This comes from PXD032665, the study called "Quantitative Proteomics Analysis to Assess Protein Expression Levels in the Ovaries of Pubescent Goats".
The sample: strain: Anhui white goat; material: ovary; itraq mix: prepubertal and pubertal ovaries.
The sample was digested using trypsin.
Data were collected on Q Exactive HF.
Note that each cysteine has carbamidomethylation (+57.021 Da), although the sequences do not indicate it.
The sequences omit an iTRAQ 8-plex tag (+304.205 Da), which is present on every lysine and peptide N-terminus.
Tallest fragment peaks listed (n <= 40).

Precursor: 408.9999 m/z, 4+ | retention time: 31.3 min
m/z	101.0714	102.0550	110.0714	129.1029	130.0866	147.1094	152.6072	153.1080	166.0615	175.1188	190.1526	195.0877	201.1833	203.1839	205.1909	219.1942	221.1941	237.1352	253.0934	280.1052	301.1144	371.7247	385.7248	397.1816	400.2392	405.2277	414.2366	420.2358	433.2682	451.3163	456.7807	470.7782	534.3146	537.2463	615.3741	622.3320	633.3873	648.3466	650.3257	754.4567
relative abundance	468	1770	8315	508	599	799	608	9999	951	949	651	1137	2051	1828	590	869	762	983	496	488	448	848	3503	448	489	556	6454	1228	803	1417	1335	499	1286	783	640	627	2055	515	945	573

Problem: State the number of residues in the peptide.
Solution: Residue count: 9.

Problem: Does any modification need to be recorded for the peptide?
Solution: No reportable modification.

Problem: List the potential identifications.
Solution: QTVHGILEK
How sure: almost certain

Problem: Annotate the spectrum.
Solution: 451.32 [y1+], 433.27 [b1+], 534.31 [b2+], 633.39 [b3+], 385.72 [b4++], 414.24 [b5++], 470.78 [b6++], 615.37 [b3-H2O+], 405.23 [b5-H2O++], 195.09 [internal HG], 237.14 [internal VH], 101.07 [Imm-Q], 102.06 [Imm-E], 110.07 [Imm-H]

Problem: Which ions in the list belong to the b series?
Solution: b1, b2, b3, b4, b5 and b6.

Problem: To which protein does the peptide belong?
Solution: Fructose-2,6-bisphosphatase TIGAR (A0A8C2QTA7), residues 64 to 72; the same sequence is also encoded elsewhere (other genes: 1).

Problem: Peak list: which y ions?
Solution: y1.

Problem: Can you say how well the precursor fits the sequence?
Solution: Referenced to the computed m/z of 409.0028, the error is -7.0 ppm.